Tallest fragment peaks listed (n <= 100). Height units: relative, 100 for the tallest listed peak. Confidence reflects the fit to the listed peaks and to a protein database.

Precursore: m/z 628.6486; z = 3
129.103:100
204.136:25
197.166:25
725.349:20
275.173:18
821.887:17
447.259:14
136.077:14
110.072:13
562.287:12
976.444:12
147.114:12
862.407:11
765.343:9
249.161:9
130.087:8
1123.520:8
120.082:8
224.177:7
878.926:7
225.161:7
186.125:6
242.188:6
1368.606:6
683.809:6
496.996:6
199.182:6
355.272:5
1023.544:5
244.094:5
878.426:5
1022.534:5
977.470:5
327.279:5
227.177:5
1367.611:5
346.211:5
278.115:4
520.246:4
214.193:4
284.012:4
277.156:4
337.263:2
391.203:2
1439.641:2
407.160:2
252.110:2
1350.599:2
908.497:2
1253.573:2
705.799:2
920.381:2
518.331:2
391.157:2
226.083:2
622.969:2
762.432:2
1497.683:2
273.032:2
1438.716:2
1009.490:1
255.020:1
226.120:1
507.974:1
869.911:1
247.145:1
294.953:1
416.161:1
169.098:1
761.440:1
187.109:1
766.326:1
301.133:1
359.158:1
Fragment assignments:
147.114 → y1
204.136 → y2
275.173 → y3
346.211 → y4
447.259 → y5
562.287 → y6
725.349 → y7
862.407 → y8
976.444 → y9
1123.520 → y10
683.809 → y12^2
765.343 → y13^2
821.887 → y14^2
878.426 → y15^2
242.188 → b2
355.272 → b3
518.331 → b4
908.497 → b7
1022.534 → b8
129.103 → y1-18
130.087 → y1-17
186.125 → y2-18
187.109 → y2-17
869.911 → y15-17^2
224.177 → b2-18
225.161 → b2-17
337.263 → b3-18
214.193 → a2
327.279 → a3
622.969 → p-17^3
199.182 → internal-IL-28
226.083 → internal-NE-18
227.177 → internal-IL
244.094 → internal-NE
249.161 → internal-LY-28
252.110 → internal-NH
277.156 → internal-LY
278.115 → internal-YN
301.133 → internal-HY
359.158 → internal-DTAA
391.203 → internal-LYN
407.160 → internal-YNE
416.161 → internal-HYD
520.246 → internal-LYNE
110.072 → imm H
120.082 → imm F
136.077 → imm Y
878.926 → y15^2 iso1
1023.544 → b8 iso1
Shortlist:
  KILYNEFNHYDTAAGK (high)
Modified residues: none | Molecular formula: C86H126N22O26 | Precursor mass error: +1.4 ppm | Explained intensity: 84% | Backbone bonds with an ion: 14 of 15 | Precursor neutral mass: 1882.924 Da | Residues whose order the peaks leave open: N5-E6

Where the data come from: Organism of origin: Homo sapiens. MS/MS fragmentation: HCD.